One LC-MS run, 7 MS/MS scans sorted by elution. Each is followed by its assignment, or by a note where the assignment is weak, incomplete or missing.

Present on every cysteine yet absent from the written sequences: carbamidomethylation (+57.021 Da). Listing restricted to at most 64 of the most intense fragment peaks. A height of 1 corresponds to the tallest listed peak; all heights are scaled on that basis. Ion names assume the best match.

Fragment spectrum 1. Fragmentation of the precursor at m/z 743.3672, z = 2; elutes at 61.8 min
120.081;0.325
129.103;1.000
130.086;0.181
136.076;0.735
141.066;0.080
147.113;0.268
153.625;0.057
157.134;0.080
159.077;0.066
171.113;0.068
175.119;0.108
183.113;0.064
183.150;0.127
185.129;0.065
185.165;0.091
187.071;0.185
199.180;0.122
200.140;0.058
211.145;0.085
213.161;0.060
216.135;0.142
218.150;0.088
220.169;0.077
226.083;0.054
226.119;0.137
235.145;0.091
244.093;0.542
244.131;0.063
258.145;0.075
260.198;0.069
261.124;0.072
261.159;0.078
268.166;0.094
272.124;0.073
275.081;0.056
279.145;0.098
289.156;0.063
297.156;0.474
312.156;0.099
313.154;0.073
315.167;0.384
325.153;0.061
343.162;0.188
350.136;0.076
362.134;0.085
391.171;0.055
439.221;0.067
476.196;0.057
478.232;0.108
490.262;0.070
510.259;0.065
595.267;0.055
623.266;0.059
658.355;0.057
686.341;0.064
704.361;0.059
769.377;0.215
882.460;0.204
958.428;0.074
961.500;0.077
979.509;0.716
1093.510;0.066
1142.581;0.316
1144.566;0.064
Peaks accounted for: 147.113 -> y1, 439.221 -> y3, 510.259 -> y4, 769.377 -> y7, 882.460 -> y8, 979.509 -> y9, 490.262 -> y9(2+), 1142.581 -> y10, 187.071 -> b2, 244.093 -> b3, 343.162 -> b4, 129.103 -> y1-H2O, 130.086 -> y1-NH3, 258.145 -> y2-H2O, 961.500 -> y9-H2O, 226.083 -> b3-H2O, 325.153 -> b4-H2O, 159.077 -> a2, 315.167 -> a4, 171.113 -> internal-LG, 183.150 -> internal-PL-CO, 211.145 -> internal-PL, 261.124 -> internal-YP, 268.166 -> internal-PLG, 272.124 -> internal-DGV, 136.076 -> imm Y
Putative peptide: ADGVYPLGTTAYEK with an M+1 precursor
Estimated confidence: high, 99%
Other possibilities: n/a
Intensity explained: 62% | Backbone bonds with an ion: 9 of 13 | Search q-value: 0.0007 | Residues whose order the peaks leave open: A1-D2, G8-T10, Y12-E13

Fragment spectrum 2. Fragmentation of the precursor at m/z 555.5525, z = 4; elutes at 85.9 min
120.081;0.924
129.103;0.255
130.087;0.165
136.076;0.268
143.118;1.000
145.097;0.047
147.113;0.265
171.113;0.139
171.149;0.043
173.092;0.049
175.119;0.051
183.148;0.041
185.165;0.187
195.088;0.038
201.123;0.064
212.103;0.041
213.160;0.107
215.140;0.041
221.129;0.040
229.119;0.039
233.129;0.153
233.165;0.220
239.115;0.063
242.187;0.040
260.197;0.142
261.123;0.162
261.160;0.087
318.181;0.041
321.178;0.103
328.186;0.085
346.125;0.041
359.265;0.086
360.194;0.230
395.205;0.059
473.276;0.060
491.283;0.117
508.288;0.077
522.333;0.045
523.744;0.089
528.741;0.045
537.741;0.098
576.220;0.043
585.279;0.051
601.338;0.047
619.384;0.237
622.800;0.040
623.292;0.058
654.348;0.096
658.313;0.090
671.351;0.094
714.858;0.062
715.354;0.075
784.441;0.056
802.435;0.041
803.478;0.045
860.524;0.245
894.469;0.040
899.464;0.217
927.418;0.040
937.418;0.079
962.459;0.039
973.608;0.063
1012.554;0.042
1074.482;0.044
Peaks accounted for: 147.113 -> y1, 260.197 -> y2, 359.265 -> y3, 522.333 -> y4, 619.384 -> y5, 860.524 -> y8, 973.608 -> y9, 171.113 -> b2, 318.181 -> b3, 622.800 -> b11(2+), 129.103 -> y1-H2O, 130.087 -> y1-NH3, 242.187 -> y2-H2O, 143.118 -> a2, 185.165 -> internal-VL-CO, 195.088 -> internal-HG, 213.160 -> internal-VL, 215.140 -> internal-LT, 233.129 -> internal-PY-CO, 233.165 -> internal-IF-CO, 239.115 -> internal-TH, 261.123 -> internal-PY, 261.160 -> internal-IF, 360.194 -> internal-PYV, 473.276 -> internal-LPYV, 120.081 -> imm F, 136.076 -> imm Y
Putative peptide: GIFLTHGHEDHIGALPYVLK with an M+2 precursor
Estimated confidence: fairly high, 90%
Other possibilities: n/a
Intensity explained: 69% | Backbone bonds with an ion: 9 of 19 | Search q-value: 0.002 | Residues whose order the peaks leave open: G1-I2, L4-H11, G13-L15

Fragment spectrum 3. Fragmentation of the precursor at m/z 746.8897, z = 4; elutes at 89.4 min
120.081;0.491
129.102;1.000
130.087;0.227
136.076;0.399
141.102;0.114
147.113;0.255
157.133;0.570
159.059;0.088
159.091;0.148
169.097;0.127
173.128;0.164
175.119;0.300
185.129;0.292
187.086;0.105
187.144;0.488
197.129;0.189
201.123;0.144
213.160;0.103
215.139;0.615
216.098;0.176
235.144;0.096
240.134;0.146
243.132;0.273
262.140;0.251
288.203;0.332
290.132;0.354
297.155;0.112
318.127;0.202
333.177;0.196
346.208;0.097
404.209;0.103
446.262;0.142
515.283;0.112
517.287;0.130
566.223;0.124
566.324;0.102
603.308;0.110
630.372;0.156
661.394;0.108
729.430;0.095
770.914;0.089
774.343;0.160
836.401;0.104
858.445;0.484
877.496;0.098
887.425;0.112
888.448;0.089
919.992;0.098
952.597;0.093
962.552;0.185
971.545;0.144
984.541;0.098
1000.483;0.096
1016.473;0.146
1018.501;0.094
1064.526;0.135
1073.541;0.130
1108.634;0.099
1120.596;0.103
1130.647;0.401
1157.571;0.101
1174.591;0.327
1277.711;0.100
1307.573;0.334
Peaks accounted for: 147.113 -> y1, 262.140 -> y2, 333.177 -> y3, 446.262 -> y4, 971.545 -> y9, 919.992 -> y18(2+), 774.343 -> b7, 887.425 -> b8, 1016.473 -> b9, 129.102 -> y1-H2O, 130.087 -> y1-NH3, 120.081 -> imm F
Putative peptide: KCSAPTEIEKGEIVGGFAHNQVLALADK with an M+2 precursor
Estimated confidence: fairly high, 90%
Other possibilities: n/a
Intensity explained: 25% | Backbone bonds with an ion: 9 of 27 | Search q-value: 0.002 | Residues whose order the peaks leave open: K1-E7, G11-H19, N20-A24

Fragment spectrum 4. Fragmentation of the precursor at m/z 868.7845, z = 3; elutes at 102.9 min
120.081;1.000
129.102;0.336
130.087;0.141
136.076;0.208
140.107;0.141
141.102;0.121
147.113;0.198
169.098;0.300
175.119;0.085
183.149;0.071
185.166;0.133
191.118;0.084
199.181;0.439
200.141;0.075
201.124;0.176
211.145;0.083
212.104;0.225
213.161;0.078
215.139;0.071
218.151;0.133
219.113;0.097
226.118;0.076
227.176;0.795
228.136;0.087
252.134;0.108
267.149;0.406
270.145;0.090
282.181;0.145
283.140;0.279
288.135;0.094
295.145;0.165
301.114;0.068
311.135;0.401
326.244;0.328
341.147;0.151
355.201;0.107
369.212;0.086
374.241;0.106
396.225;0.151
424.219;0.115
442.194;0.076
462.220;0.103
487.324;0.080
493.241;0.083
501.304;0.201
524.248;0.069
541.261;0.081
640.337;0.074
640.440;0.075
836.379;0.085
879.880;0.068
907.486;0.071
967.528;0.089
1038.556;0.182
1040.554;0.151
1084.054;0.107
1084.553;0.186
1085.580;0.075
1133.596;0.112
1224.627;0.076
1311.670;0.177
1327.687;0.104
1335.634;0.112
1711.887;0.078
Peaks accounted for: 147.113 -> y1, 501.304 -> y4, 907.486 -> y7, 1711.887 -> y14, 1040.554 -> y18(2+), 295.145 -> b2, 524.248 -> b5, 129.102 -> y1-H2O, 130.087 -> y1-NH3, 267.149 -> a2, 252.134 -> internal-TAP-H2O, 270.145 -> internal-TAP, 369.212 -> internal-PATV, 120.081 -> imm F, 136.076 -> imm Y
Putative peptide: FFGTAPATVYENLTAIDKYPEKK with an M+1 precursor
Estimated confidence: fairly high, 90%
Other possibilities: n/a
Intensity explained: 32% | Backbone bonds with an ion: 6 of 22 | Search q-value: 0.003 | Residues whose order the peaks leave open: G3-A5, P6-V9, Y10-I16, D17-Y19, P20-K22

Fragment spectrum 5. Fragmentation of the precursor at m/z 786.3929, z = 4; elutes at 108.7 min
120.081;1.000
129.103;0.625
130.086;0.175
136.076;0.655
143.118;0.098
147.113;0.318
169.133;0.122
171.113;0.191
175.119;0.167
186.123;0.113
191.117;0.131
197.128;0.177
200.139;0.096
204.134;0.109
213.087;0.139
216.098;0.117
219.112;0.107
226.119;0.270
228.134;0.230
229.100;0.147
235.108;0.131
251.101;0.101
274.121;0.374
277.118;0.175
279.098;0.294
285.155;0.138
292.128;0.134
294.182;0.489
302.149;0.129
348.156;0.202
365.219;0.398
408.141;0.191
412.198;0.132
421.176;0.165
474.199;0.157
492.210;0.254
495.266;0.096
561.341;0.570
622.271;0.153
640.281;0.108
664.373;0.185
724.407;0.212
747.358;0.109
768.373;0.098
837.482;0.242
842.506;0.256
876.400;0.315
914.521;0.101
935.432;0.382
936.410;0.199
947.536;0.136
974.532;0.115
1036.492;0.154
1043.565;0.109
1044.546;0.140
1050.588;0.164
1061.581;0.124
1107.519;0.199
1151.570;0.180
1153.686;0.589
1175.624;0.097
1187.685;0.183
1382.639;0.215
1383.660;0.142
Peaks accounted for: 175.119 -> y1, 664.373 -> y6, 914.521 -> y8, 1043.565 -> y9, 747.358 -> b6, 876.400 -> b7, 120.081 -> imm F
Putative peptide: MTRPNFEPVM(+15.99)N(+0.98)TAELHTIEHLGATFLR
Estimated confidence: very low, 30%
Other possibilities: MTRPNFEPVM(+15.99)NTAELHTIEHLGATFLR with an M+1 precursor - very low, 25%; anything else - low, 45%

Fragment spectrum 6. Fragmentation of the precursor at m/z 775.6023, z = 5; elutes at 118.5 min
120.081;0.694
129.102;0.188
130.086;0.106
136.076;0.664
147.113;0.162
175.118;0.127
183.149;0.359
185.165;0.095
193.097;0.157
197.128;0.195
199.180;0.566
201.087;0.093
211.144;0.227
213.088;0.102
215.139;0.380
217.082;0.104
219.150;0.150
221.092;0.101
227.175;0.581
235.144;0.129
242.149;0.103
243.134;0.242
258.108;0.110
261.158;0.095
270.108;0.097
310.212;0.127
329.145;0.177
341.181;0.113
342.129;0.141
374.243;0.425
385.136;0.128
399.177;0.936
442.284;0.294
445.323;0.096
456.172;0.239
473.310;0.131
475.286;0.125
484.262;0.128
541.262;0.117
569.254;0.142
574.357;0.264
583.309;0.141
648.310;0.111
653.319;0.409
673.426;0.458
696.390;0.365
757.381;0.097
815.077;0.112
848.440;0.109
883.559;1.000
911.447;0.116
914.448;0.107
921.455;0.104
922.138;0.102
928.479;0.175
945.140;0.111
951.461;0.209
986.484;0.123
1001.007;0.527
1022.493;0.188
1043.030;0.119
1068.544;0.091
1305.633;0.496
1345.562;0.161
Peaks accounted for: 175.118 -> y1, 484.262 -> y4, 757.381 -> y6, 951.461 -> y8, 1022.493 -> y9, 1305.633 -> y11, 653.319 -> y11(2+), 1001.007 -> y17(2+), 227.175 -> b2, 374.243 -> b3, 473.310 -> b4, 928.479 -> b8, 911.447 -> b8-NH3, 199.180 -> a2, 242.149 -> internal-LAG, 329.145 -> internal-AEQ, 341.181 -> internal-PDK, 342.129 -> internal-PDE, 456.172 -> internal-PDEN, 569.254 -> internal-PDENL, 583.309 -> internal-PDKEI, 696.390 -> internal-PDKEII, 120.081 -> imm F, 136.076 -> imm Y
Putative peptide: ILFVPDENLAGYVAEQIPDKEIIPWAGHCITHAR with an M+1 precursor
Estimated confidence: fairly high, 90%
Other possibilities: n/a
Intensity explained: 47% | Backbone bonds with an ion: 11 of 33 | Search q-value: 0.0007 | Residues whose order the peaks leave open: P5-N8, L9-I17, P18-I23, P24-W25, G27-H28, C29-I30, T31-A33

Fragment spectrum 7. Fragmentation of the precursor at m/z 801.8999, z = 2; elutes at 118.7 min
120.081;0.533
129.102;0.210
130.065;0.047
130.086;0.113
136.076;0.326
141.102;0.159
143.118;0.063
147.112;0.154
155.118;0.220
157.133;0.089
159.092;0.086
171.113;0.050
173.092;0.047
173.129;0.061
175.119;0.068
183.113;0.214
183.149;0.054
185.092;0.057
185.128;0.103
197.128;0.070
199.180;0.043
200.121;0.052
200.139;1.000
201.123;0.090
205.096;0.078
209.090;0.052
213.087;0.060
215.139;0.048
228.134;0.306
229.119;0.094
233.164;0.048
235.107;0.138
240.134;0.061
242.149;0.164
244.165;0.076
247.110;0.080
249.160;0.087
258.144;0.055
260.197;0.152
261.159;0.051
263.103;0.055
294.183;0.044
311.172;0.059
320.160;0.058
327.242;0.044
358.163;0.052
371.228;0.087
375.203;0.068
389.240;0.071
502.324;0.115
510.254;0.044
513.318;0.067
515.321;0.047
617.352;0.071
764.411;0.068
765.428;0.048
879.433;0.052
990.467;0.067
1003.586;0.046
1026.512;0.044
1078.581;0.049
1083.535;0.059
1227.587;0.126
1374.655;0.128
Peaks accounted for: 147.112 -> y1, 260.197 -> y2, 389.240 -> y3, 502.324 -> y4, 617.352 -> y5, 764.411 -> y6, 1026.512 -> y8, 1083.535 -> y9, 1227.587 -> y11, 1374.655 -> y12, 228.134 -> b2, 375.203 -> b3, 129.102 -> y1-H2O, 130.086 -> y1-NH3, 371.228 -> y3-H2O, 200.139 -> a2, 201.123 -> internal-DI-CO, 205.096 -> internal-FG, 229.119 -> internal-DI, 233.164 -> internal-IF-CO, 235.107 -> internal-FD-CO, 261.159 -> internal-IF, 263.103 -> internal-FD, 358.163 -> internal-DIE, 120.081 -> imm F
Putative peptide: NIFGSGFDFDIEIK with an M+1 precursor
Estimated confidence: high, 99%
Other possibilities: n/a
Intensity explained: 56% | Backbone bonds with an ion: 10 of 13 | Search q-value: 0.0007 | Residues whose order the peaks leave open: N1-I2, G4-S5, F7-D8

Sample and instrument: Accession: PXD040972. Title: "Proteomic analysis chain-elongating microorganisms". Experimental condition: organism: Clostridium kluyveri-dominated enrichment culture; material: cell pellet; medium: mineral medium. Digestion was done with trypsin. Mass spectrometer Q Exactive, fragmentation HCD.